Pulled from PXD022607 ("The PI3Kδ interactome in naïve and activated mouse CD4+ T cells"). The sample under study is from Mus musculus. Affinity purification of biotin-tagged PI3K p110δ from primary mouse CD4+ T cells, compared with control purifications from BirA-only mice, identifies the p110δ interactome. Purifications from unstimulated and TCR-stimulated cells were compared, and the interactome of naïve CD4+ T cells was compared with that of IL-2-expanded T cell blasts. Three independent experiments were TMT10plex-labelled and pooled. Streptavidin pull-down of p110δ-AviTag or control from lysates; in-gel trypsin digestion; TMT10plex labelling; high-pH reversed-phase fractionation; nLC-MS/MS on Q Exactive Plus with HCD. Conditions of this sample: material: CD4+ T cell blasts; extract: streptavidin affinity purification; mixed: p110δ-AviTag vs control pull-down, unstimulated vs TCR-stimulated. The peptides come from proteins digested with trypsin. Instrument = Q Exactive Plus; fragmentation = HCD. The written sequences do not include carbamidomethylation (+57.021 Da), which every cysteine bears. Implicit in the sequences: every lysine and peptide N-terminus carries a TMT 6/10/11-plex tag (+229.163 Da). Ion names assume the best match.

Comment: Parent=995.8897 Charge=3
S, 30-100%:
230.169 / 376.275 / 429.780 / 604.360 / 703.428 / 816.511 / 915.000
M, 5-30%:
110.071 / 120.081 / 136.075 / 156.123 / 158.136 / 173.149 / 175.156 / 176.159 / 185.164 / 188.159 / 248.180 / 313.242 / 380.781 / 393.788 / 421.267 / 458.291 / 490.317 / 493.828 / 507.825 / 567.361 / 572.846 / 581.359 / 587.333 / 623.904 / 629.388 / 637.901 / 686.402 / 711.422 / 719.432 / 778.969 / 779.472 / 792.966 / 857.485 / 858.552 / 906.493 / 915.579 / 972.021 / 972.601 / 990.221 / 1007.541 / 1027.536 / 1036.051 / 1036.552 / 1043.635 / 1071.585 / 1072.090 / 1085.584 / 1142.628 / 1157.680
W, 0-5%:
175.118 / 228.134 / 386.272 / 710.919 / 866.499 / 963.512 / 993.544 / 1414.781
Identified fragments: 120.081 (imm(F)), 136.075 (imm(Y)), 228.134 (int. AGV), 230.169 (intact tag), 376.275 (y_1), 386.272 (b_1), 421.267 (b_3-NH3^2), 429.780 (b_3^2), 458.291 (b_4^2), 490.317 (y_2), 507.825 (b_5^2), 572.846 (b_6-NH3^2), 581.359 (b_6^2), 587.333 (y_3-NH3), 604.360 (y_3), 629.388 (b_7-NH3^2), 637.901 (b_7^2), 686.402 (y_4-NH3), 703.428 (y_4), 710.919 (b_8-NH3^2), 711.422 (b_8-NH3^2+i), 719.432 (b_8^2), 792.966 (b_9^2), 816.511 (y_5), 857.485 (b_10^2), 858.552 (b_3), 906.493 (b_11-NH3^2), 915.000 (b_11^2), 915.579 (b_4), 963.512 (b_12-NH3^2), 972.021 (b_12^2), 972.601 (y_7), 990.221 (parent-NH3^3), 1007.541 (b_13^2), 1027.536 (b_14-NH3^2), 1036.051 (b_14^2), 1036.552 (b_14^2+i), 1043.635 (y_8), 1085.584 (b_15^2), 1157.680 (y_9)
Best match: RKDGVFLYFEDNAGVIVNNK, 99%
Mods: only the fixed ones
Formula: C128[13C]12H220N31[15N]3O37
Calculated monoisotopic mass: 2984.6692 Da
Error: -7.3 ppm
Backbone bonds with an ion: 18 of 19
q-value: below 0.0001
From protein: Large ribosomal subunit protein uL14 (Rpl23, P62830)
Residues: 90-109
Precursor neutral mass: 2984.647 Da